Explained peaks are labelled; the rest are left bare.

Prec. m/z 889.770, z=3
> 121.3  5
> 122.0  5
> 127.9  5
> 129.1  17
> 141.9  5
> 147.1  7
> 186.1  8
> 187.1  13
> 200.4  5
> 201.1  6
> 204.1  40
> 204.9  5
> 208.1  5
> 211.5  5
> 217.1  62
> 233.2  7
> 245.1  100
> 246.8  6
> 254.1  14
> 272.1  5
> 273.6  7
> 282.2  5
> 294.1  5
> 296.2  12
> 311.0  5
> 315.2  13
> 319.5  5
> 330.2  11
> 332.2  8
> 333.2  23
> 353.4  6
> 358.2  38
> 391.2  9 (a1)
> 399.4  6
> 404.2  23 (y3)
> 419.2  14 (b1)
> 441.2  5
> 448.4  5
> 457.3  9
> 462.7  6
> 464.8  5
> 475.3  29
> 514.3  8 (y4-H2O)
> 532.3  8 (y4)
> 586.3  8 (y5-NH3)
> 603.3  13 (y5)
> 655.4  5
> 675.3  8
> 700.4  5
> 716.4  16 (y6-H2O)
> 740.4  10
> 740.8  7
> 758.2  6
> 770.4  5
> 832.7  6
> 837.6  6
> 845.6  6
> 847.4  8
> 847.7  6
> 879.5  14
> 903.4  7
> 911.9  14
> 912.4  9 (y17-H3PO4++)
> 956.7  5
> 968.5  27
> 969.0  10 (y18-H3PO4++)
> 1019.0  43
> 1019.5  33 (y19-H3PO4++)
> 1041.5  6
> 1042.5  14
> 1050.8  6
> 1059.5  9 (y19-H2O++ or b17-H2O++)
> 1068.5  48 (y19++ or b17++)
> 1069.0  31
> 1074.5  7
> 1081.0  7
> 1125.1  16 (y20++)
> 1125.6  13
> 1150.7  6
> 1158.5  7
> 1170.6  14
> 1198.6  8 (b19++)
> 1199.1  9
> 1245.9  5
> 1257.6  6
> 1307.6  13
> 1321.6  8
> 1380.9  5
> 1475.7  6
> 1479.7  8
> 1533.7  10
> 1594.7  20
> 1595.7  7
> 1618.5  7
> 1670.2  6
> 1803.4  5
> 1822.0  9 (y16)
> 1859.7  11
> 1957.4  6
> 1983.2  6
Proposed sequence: (itraq8)-NITNVIHLIDPLTGQMAQMS(ph)S (75%)
Neutral mass: 2666.288 Da

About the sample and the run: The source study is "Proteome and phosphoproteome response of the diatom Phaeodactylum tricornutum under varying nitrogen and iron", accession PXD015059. Species: Phaeodactylum tricornutum. Conditions of this sample: material: cells; fraction: fraction 2. Note that the instrument was LTQ Orbitrap Velos. Fragment tolerance: 0.5 m/z.